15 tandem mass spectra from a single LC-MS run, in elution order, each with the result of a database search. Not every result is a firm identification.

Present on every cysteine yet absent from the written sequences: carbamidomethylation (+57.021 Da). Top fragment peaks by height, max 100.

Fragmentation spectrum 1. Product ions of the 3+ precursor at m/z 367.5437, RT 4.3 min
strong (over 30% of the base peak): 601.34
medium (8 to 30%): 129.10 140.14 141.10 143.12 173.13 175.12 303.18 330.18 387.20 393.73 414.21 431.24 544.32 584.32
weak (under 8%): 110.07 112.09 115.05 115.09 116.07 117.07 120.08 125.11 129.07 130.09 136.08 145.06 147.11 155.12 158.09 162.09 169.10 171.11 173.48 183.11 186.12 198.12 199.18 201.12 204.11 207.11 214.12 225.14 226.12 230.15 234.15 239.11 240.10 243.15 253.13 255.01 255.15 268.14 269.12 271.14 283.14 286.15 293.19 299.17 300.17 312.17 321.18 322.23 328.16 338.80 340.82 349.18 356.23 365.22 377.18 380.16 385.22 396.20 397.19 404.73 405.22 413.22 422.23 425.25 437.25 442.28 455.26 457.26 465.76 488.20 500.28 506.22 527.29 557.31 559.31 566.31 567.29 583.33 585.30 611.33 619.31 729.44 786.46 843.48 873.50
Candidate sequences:
  LSGK[GG]GLQQR (0.99)
Peak assignments: y1 = 175.12 | y2 = 303.18 | y3 = 431.24 | y4 = 544.32 | y5 = 601.34 | y6 = 843.48 | b2 = 201.12 | b4 = 500.28 | b5 = 557.31 | y1-NH3 = 158.09 | y2-NH3 = 286.15 | y3-H2O = 413.22 | y3-NH3 = 414.21 | y4-NH3 = 527.29 | y5-NH3 = 584.32 | b2-H2O = 183.11 | a2 = 173.13 | a3 = 230.15 | internal-SG-CO = 117.07 | internal-GL-CO = 143.12 | internal-SG = 145.06 | internal-GL = 171.11 | internal-GLQ = 299.17 | internal-GK[GG] = 300.17 | internal-SGK[GG] = 387.20 | imm(R-NH3) = 112.09

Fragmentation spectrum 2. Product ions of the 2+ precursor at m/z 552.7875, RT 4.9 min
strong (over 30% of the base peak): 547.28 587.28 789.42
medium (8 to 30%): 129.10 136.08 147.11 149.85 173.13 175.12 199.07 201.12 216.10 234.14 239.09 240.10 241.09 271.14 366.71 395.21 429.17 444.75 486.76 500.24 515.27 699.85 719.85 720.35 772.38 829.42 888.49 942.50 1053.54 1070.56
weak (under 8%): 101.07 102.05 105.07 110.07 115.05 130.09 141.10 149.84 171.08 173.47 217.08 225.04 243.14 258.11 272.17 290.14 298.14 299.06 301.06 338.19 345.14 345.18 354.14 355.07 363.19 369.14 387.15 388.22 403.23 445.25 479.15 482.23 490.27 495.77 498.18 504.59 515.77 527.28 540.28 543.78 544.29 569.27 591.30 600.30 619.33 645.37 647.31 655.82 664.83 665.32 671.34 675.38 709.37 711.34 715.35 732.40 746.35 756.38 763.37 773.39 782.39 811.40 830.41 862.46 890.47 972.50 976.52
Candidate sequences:
  ESVK[GG]GSLDR (0.99)
Peak assignments: y1 = 175.12 | y2 = 290.14 | y3 = 403.23 | y4 = 490.27 | y5 = 547.28 | y6 = 789.42 | y6(2+) = 395.21 | y7 = 888.49 | y7(2+) = 444.75 | b2 = 217.08 | b2-H2O = 199.07 | b3-H2O = 298.14 | b4-H2O = 540.28 | a1 = 102.05 | prec-H2O(2+) = 543.78

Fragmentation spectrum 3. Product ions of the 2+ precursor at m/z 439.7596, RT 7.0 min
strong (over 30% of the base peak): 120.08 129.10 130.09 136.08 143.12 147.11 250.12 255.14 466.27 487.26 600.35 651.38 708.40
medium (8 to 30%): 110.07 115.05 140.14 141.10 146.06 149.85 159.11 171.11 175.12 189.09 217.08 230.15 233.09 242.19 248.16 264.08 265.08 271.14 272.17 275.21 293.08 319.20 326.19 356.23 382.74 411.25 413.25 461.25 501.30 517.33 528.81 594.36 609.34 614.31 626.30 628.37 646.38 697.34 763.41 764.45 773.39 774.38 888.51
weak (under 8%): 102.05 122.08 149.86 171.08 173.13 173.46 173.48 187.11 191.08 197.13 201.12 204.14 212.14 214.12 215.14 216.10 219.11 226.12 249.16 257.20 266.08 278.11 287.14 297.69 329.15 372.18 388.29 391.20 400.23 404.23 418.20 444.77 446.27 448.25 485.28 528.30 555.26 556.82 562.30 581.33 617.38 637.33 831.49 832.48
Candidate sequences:
  GLK[GG]FATK (0.99)
Peak assignments: y1 = 147.11 | y2 = 248.16 | y3 = 319.20 | y4 = 466.27 | y5 = 708.40 | y6(2+) = 411.25 | b2 = 171.11 | b3 = 413.25 | y1-H2O = 129.10 | y1-NH3 = 130.09 | y2-H2O = 230.15 | y4-H2O = 448.25 | a2 = 143.12 | internal-K[GG]FA = 461.25 | internal-K[GG]FAT = 562.30 | imm(F) = 120.08

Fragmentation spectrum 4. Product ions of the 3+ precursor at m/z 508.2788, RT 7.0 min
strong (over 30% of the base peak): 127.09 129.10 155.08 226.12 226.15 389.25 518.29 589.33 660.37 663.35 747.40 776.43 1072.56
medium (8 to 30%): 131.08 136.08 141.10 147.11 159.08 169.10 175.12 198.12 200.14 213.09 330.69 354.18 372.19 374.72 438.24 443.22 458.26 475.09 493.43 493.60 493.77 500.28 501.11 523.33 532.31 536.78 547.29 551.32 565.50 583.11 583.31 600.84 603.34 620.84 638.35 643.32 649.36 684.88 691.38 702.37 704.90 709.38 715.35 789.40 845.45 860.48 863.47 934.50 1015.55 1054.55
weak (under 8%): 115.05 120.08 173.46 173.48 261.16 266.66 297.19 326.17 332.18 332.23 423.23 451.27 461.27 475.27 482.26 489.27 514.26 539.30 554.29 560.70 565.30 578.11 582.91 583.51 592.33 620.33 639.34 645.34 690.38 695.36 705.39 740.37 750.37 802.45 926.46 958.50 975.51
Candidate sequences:
  GPAPKPDLSAAEK[GG]K (0.99)
Peak assignments: y1 = 147.11 | y2 = 389.25 | y3 = 518.29 | y4 = 589.33 | y5 = 660.37 | y5(2+) = 330.69 | y6 = 747.40 | y7 = 860.48 | y8 = 975.51 | y9 = 1072.56 | y9(2+) = 536.78 | y10(2+) = 600.84 | y11(2+) = 649.36 | y12(2+) = 684.88 | y13(3+) = 489.27 | b2 = 155.08 | b3 = 226.12 | b5 = 451.27 | b7 = 663.35 | b7(2+) = 332.18 | b8 = 776.43 | b9 = 863.47 | b10 = 934.50 | y1-H2O = 129.10 | y3-H2O = 500.28 | y9-H2O = 1054.55 | b7-H2O = 645.34 | b9-H2O = 845.45 | b9-H2O(2+) = 423.23 | a2 = 127.09 | a3 = 198.12 | internal-SA-CO = 131.08 | internal-PA-CO = 141.10 | internal-SA = 159.08 | internal-PA = 169.10 | internal-PD = 213.09 | internal-PK = 226.15 | internal-APK = 297.19 | internal-PDL = 326.17 | internal-EK[GG]-H2O = 354.18 | internal-EK[GG] = 372.19 | internal-PKPD = 438.24 | internal-AAEK[GG] = 514.26 | internal-PKPDL = 551.32 | internal-PKPDLS = 638.35

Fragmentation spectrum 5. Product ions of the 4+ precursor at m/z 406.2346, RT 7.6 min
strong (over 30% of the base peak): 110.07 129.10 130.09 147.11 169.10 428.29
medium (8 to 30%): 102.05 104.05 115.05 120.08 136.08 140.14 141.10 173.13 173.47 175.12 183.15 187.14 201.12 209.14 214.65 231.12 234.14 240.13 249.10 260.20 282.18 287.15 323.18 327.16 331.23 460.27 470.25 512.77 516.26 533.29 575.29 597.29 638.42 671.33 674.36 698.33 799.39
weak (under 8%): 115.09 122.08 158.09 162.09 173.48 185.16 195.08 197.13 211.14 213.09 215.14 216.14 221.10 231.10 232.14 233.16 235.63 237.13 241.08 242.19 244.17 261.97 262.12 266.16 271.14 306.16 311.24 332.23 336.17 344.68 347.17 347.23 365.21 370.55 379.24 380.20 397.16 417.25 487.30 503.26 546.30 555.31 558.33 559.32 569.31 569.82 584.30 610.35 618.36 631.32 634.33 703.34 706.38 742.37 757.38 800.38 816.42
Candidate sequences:
  KHFNSQK[GG]PIPAIK (0.65)
  K[GG]HFNSQKPIPAIK (0.35)
The doubt is over which residue is modified.
Peak assignments for the first candidate: y1 = 147.11 | y2 = 260.20 | y3 = 331.23 | y4 = 428.29 | y4(2+) = 214.65 | y6 = 638.42 | b2 = 266.16 | y1-H2O = 129.10 | y1-NH3 = 130.09 | y2-H2O = 242.19 | internal-IPA = 282.18 | internal-PIPA = 379.24 | imm(H) = 110.07 | imm(F) = 120.08

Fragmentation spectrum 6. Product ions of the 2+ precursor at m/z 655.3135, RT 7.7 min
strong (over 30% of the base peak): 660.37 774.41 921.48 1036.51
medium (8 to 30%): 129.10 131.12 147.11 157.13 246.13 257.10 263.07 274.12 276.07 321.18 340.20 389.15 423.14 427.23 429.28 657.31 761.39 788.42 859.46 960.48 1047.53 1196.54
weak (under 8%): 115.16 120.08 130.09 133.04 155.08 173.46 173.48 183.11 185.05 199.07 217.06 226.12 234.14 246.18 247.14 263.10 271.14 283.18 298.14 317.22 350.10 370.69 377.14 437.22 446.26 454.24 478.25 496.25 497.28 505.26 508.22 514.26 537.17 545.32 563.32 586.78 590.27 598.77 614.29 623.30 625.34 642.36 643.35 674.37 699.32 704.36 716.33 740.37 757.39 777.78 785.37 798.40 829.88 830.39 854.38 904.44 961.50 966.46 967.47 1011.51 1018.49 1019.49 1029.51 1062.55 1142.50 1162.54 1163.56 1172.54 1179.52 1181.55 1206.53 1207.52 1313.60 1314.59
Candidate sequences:
  LCDFNPK[GG]SSK (0.99)
Peak assignments: y1 = 147.11 | y2 = 234.14 | y3 = 321.18 | y4 = 563.32 | y5 = 660.37 | y6 = 774.41 | y7 = 921.48 | y8 = 1036.51 | y9 = 1196.54 | y9(2+) = 598.77 | b2 = 274.12 | b3 = 389.15 | y1-H2O = 129.10 | y1-NH3 = 130.09 | y5-H2O = 642.36 | y6-NH3 = 757.39 | y8-H2O = 1018.49 | y8-NH3 = 1019.49 | a2 = 246.13 | internal-DF = 263.10 | internal-CD = 276.07 | internal-PK[GG] = 340.20 | internal-DFN = 377.14 | internal-CDF = 423.14 | internal-PK[GG]S = 427.23 | internal-NPK[GG] = 454.24 | internal-PK[GG]SS = 514.26 | internal-CDFN = 537.17 | imm(F) = 120.08 | imm(C(cam)) = 133.04
Likely interfering peptide: M[Oxidation]DSTANEVEAVK, 2+, precursor 655.30. Ions: y2 = 246.18 | b2 = 263.07 | y3 = 317.22 | b3 = 350.10 | y4 = 446.26 | y6 = 674.37 | y7 = 788.42 | y10 = 1047.53

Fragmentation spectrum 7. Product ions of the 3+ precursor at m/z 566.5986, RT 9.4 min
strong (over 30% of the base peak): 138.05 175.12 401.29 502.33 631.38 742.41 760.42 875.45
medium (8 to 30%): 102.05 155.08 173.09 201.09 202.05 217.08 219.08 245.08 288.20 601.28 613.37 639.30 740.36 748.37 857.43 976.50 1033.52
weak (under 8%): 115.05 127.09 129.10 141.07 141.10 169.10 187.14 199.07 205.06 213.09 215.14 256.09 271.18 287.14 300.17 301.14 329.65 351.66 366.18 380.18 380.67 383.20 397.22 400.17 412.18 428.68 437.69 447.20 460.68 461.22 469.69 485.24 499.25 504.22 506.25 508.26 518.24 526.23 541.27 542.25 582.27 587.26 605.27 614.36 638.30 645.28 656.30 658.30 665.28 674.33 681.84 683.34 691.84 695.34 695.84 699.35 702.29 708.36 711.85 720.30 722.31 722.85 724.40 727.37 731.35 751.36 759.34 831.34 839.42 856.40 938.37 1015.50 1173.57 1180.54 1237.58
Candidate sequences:
  AM[Oxidation]K[GG]GM[Oxidation]GTDEETLIR (0.99)
Peak assignments: y1 = 175.12 | y2 = 288.20 | y3 = 401.29 | y4 = 502.33 | y5 = 631.38 | y6 = 760.42 | y7 = 875.45 | y8 = 976.50 | y9 = 1033.52 | y10 = 1180.54 | y11 = 1237.58 | y12(2+) = 740.36 | b2 = 219.08 | b3 = 461.22 | b4 = 518.24 | b5 = 665.28 | b7(2+) = 412.18 | b8 = 938.37 | b8(2+) = 469.69 | y2-NH3 = 271.18 | y5-H2O = 613.37 | y6-H2O = 742.41 | y7-H2O = 857.43 | y9-H2O = 1015.50 | y9-H2O(2+) = 508.26 | y10-NH3(2+) = 582.27 | y12-CH4SO(2+) = 708.36 | y12-H2O(2+) = 731.35 | b2-CH4SO = 155.08 | b3-CH4SO = 397.22 | b6-CH4SO = 658.30 | b7-CH4SO = 759.34 | b8-H2O(2+) = 460.68 | internal-TL-CO = 187.14 | internal-TD-H2O = 199.07 | internal-GM[Oxidation] = 205.06 | internal-TL = 215.14 | internal-TD = 217.08 | internal-DE = 245.08 | internal-K[GG]G = 300.17 | internal-M[Oxidation]K[GG]G = 447.20 | internal-K[GG]GM[Oxidation]G = 504.22 | imm(E) = 102.05

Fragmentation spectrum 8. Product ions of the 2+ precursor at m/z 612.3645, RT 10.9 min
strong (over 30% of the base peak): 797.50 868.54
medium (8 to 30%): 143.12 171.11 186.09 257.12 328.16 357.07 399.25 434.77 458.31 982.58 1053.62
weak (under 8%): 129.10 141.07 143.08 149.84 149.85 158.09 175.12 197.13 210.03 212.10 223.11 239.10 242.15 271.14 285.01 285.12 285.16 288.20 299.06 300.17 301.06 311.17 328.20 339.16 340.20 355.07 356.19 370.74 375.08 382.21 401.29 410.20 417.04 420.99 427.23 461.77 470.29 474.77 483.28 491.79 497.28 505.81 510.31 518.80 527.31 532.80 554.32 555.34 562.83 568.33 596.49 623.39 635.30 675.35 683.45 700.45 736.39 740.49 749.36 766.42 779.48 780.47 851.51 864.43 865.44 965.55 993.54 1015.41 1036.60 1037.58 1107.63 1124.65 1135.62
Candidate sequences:
  VAANAPK[GG]GILR (0.99)
Peak assignments: y1 = 175.12 | y2 = 288.20 | y3 = 401.29 | y4 = 458.31 | y5 = 700.45 | y6 = 797.50 | y6(2+) = 399.25 | y7 = 868.54 | y7(2+) = 434.77 | y8 = 982.58 | y8(2+) = 491.79 | y9 = 1053.62 | y9(2+) = 527.31 | y10 = 1124.65 | y10(2+) = 562.83 | b2 = 171.11 | b3 = 242.15 | b4 = 356.19 | b5 = 427.23 | b7 = 766.42 | y1-NH3 = 158.09 | y6-NH3 = 780.47 | y7-NH3 = 851.51 | y8-NH3 = 965.55 | y8-NH3(2+) = 483.28 | y9-NH3 = 1036.60 | y9-NH3(2+) = 518.80 | y10-NH3 = 1107.63 | y10-NH3(2+) = 554.32 | b4-NH3 = 339.16 | b5-NH3 = 410.20 | a2 = 143.12 | a4 = 328.20 | internal-AA = 143.08 | internal-AN = 186.09 | internal-AAN = 257.12 | internal-K[GG]G = 300.17 | internal-AANA = 328.16 | internal-PK[GG] = 340.20 | internal-PK[GG]GI = 510.31 | internal-PK[GG]GIL = 623.39

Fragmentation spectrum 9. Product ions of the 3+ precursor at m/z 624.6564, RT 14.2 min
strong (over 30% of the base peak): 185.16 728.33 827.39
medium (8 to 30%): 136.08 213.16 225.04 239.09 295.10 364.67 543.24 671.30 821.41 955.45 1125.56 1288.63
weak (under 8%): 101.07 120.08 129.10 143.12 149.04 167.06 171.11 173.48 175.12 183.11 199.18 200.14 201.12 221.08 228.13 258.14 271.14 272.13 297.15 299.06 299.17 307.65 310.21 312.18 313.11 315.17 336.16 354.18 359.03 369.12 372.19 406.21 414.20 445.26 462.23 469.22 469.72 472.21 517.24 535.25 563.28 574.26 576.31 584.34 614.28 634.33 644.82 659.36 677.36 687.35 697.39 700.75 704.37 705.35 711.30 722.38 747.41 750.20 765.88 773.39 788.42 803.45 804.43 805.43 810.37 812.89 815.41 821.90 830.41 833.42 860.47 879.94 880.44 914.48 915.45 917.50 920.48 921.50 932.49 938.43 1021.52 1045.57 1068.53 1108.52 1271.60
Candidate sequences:
  LVEK[GG]YGLQVGGAACHR (0.99)
Peak assignments: y1 = 175.12 | y2 = 312.18 | y3 = 472.21 | y4 = 543.24 | y4(2+) = 272.13 | y5 = 614.28 | y5(2+) = 307.65 | y6 = 671.30 | y6(2+) = 336.16 | y7 = 728.33 | y7(2+) = 364.67 | y8 = 827.39 | y8(2+) = 414.20 | y9 = 955.45 | y10 = 1068.53 | y11 = 1125.56 | y11(2+) = 563.28 | y12 = 1288.63 | y12(2+) = 644.82 | y13(2+) = 765.88 | y14(2+) = 830.41 | y15(2+) = 879.94 | b2 = 213.16 | b4 = 584.34 | b5 = 747.41 | b6 = 804.43 | b7 = 917.50 | b8 = 1045.57 | y7-NH3 = 711.30 | y8-NH3 = 810.37 | y9-NH3 = 938.43 | y9-NH3(2+) = 469.72 | y11-NH3 = 1108.52 | y12-NH3 = 1271.60 | y14-H2O(2+) = 821.41 | y14-NH3(2+) = 821.90 | a2 = 185.16 | internal-GL-CO = 143.12 | internal-GL = 171.11 | internal-QV-CO = 200.14 | internal-QV = 228.13 | internal-GLQ = 299.17 | internal-EK[GG]-H2O = 354.18 | internal-EK[GG] = 372.19 | internal-K[GG]Y = 406.21 | internal-YGLQ = 462.23 | internal-EK[GG]Y-H2O = 517.24 | internal-EK[GG]Y = 535.25 | internal-K[GG]YGL = 576.31 | imm(Q) = 101.07 | imm(Y) = 136.08 | y15(2+) 13C = 880.44

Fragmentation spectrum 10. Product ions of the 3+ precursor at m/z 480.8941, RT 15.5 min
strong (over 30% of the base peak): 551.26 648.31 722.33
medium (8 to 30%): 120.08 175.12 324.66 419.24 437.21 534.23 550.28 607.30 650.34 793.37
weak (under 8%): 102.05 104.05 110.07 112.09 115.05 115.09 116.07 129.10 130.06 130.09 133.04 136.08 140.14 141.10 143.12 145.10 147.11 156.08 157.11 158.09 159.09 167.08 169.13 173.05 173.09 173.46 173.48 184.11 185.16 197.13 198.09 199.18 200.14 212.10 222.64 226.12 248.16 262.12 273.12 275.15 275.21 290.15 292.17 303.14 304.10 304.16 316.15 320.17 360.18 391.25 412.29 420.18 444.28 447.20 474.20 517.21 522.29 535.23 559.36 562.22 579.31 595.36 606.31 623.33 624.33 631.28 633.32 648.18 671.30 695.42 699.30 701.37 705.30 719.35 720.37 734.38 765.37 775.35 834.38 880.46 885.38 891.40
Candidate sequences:
  RYVMGDAPNFDR (0.99)
Peak assignments: y1 = 175.12 | y2 = 290.15 | y3 = 437.21 | y4 = 551.26 | y5 = 648.31 | y5(2+) = 324.66 | y6 = 719.35 | y6(2+) = 360.18 | y7 = 834.38 | b2 = 320.17 | b3 = 419.24 | b4 = 550.28 | b5 = 607.30 | b5(2+) = 304.16 | b6 = 722.33 | b7 = 793.37 | y1-H2O = 157.11 | y1-NH3 = 158.09 | y2-NH3 = 273.12 | y3-NH3 = 420.18 | y4-NH3 = 534.23 | y5-NH3 = 631.28 | y5-NH3(2+) = 316.15 | b2-NH3 = 303.14 | b6-NH3 = 705.30 | b7-H2O = 775.35 | a2 = 292.17 | a3 = 391.25 | a4 = 522.29 | a5 = 579.31 | a7 = 765.37 | internal-GD = 173.05 | internal-PN-CO = 184.11 | internal-PN = 212.10 | internal-NF = 262.12 | internal-MGD = 304.10 | internal-PNFD = 474.20 | imm(M) = 104.05 | imm(R-NH3) = 112.09 | imm(F) = 120.08 | imm(Y) = 136.08

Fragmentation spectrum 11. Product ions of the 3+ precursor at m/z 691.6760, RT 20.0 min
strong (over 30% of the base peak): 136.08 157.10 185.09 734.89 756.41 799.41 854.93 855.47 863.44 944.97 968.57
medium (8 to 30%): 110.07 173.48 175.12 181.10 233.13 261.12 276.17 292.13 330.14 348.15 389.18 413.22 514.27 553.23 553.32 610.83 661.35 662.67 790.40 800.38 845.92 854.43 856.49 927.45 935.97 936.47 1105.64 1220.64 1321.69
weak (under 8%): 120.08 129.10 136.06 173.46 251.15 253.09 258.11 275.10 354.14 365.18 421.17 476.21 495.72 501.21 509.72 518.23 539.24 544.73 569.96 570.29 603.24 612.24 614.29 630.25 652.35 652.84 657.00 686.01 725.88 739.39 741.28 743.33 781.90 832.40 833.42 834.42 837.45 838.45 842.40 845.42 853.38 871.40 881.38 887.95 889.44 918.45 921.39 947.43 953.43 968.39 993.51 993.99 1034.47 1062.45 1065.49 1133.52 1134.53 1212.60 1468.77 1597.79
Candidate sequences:
  SPYQEFTDHLVK[GG]THTR (0.99)
Peak assignments: y1 = 175.12 | y2 = 276.17 | y3 = 413.22 | y4 = 514.27 | y5 = 756.41 | y6 = 855.47 | y7 = 968.57 | y8 = 1105.64 | y8(2+) = 553.32 | y9 = 1220.64 | y9(2+) = 610.83 | y10 = 1321.69 | y10(2+) = 661.35 | y11 = 1468.77 | y11(2+) = 734.89 | y12 = 1597.79 | y12(2+) = 799.41 | y13(2+) = 863.44 | y14(2+) = 944.97 | y15(2+) = 993.51 | y15(3+) = 662.67 | b2 = 185.09 | b3 = 348.15 | b4 = 476.21 | b7 = 853.38 | b8 = 968.39 | b9(2+) = 553.23 | y5-NH3 = 739.39 | y6-NH3 = 838.45 | y10-H2O(2+) = 652.35 | y10-NH3(2+) = 652.84 | y11-H2O(2+) = 725.88 | y12-H2O(2+) = 790.40 | y13-H2O(2+) = 854.43 | y13-NH3(2+) = 854.93 | y14-H2O(2+) = 935.97 | y14-NH3(2+) = 936.47 | b3-H2O = 330.14 | b9-NH3(2+) = 544.73 | a2 = 157.10 | prec-NH3(3+) = 686.01 | internal-PY-CO = 233.13 | internal-HL = 251.15 | internal-DH = 253.09 | internal-QE = 258.11 | internal-PY = 261.12 | internal-YQ = 292.13 | internal-TDH = 354.14 | internal-PYQ = 389.18 | internal-YQE = 421.17 | internal-FTDH = 501.21 | imm(H) = 110.07 | imm(F) = 120.08 | imm(Y) = 136.08

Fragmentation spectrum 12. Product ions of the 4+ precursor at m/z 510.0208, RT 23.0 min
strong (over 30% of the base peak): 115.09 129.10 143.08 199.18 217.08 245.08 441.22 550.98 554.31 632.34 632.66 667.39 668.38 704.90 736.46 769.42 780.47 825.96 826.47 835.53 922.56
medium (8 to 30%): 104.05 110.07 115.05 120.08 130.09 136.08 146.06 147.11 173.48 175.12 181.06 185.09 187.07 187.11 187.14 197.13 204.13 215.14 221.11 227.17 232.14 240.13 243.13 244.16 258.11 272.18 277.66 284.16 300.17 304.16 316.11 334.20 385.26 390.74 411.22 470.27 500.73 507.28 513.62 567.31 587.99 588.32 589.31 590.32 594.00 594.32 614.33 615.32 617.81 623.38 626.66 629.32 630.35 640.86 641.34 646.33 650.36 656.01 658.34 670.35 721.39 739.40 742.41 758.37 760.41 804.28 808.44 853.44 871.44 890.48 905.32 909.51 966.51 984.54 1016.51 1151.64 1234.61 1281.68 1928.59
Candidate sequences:
  AADEIEKEK[GG]ELLIHER (0.80)
  AADEIEK[GG]EKELLIHER (0.20)
The doubt is over which residue is modified.
Peak assignments for the first candidate: y1 = 175.12 | y2 = 304.16 | y3 = 441.22 | y3(2+) = 221.11 | y4 = 554.31 | y4(2+) = 277.66 | y5 = 667.39 | y5(2+) = 334.20 | y6 = 780.47 | y6(2+) = 390.74 | y7 = 909.51 | y8 = 1151.64 | y9(2+) = 640.86 | y10(2+) = 704.90 | y10(3+) = 470.27 | y11(2+) = 769.42 | y12(2+) = 825.96 | y12(3+) = 550.98 | y13(2+) = 890.48 | y13(3+) = 594.00 | y14(3+) = 632.34 | y15(3+) = 656.01 | b2 = 143.08 | b3 = 258.11 | y5-NH3 = 650.36 | y11-H2O(2+) = 760.41 | a2 = 115.09 | internal-AD = 187.07 | internal-LL-CO = 199.18 | internal-EI-CO = 215.14 | internal-DE-CO = 217.08 | internal-LL = 227.17 | internal-EI = 243.13 | internal-DE = 245.08 | internal-ADE = 316.11 | internal-EKEK[GG] = 629.32 | imm(H) = 110.07 | y12(2+) 13C = 826.47

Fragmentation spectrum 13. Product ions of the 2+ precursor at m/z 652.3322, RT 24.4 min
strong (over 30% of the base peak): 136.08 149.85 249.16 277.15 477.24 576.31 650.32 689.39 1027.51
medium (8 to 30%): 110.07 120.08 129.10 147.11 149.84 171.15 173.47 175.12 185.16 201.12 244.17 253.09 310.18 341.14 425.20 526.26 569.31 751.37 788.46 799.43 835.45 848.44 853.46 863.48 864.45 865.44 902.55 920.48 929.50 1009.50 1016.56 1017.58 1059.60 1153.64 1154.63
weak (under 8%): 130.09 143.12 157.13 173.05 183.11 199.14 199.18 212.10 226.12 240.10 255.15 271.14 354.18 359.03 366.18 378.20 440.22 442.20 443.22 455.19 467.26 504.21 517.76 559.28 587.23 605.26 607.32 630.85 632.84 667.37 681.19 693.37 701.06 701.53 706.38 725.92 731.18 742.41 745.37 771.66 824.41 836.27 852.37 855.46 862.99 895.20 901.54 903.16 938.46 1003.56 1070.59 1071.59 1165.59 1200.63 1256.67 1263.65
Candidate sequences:
  YLYLTPQDYK (0.99)
Peak assignments: y1 = 147.11 | y2 = 310.18 | y3 = 425.20 | y5 = 650.32 | y6 = 751.37 | y7 = 864.45 | y8 = 1027.51 | b2 = 277.15 | b3 = 440.22 | y1-H2O = 129.10 | y1-NH3 = 130.09 | y8-H2O = 1009.50 | a2 = 249.16 | internal-PQD = 341.14 | internal-YLT = 378.20 | internal-TPQD = 442.20 | imm(Y) = 136.08

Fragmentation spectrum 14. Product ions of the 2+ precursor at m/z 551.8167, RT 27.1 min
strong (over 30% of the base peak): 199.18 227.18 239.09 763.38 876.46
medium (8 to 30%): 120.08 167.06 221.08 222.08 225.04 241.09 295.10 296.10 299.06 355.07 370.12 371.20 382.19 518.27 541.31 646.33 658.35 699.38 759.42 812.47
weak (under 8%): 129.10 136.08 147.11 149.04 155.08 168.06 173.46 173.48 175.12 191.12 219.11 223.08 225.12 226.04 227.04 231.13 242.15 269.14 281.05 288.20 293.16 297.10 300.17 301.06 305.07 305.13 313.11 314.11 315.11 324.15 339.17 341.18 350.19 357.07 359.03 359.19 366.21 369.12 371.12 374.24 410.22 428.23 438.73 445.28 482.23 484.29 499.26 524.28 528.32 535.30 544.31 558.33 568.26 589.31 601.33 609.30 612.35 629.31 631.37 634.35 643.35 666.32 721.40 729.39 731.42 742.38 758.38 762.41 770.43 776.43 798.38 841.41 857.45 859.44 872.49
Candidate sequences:
  LILPGLM[Oxidation]SSR (0.95)
Peak assignments: y1 = 175.12 | y5 = 609.30 | y6 = 666.32 | y7 = 763.38 | y7(2+) = 382.19 | y8 = 876.46 | y8(2+) = 438.73 | b2 = 227.18 | y7-CH4SO = 699.38 | y7-CH4SO(2+) = 350.19 | y8-CH4SO = 812.47 | y8-NH3 = 859.44 | a2 = 199.18

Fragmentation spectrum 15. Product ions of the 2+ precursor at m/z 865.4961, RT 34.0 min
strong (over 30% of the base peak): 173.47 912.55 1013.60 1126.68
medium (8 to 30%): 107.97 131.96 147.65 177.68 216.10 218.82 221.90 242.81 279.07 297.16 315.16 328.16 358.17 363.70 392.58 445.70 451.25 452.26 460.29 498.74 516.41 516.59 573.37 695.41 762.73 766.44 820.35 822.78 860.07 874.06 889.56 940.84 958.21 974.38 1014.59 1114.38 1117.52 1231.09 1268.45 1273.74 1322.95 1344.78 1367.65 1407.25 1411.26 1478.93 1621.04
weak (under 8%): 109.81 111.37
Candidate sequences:
  VNTAAFLTPLELK[GG]AK (0.80)
  VNTAAFLTPLELKAK[GG] (0.20)
The doubt is over which residue is modified.
Peak assignments for the first candidate: y3 = 460.29 | y4 = 573.37 | y7 = 912.55 | y8 = 1013.60 | y9 = 1126.68 | y10 = 1273.74 | y11 = 1344.78 | b3 = 315.16 | b3-H2O = 297.16 | internal-NTAA = 358.17 | internal-PLELK[GG]A = 766.44

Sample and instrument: The sample derives from Mus musculus. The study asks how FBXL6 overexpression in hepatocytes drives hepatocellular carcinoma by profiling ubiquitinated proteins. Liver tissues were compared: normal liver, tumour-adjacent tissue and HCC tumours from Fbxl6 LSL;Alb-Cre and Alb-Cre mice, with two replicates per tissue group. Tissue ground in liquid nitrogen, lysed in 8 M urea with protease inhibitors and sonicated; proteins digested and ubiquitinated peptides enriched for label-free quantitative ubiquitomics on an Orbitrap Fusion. Sample conditions: material: liver tissue; health: hepatocellular carcinoma. The protein sample was treated with trypsin for digestion. MS instrument: Orbitrap Fusion | fragmentation: HCD.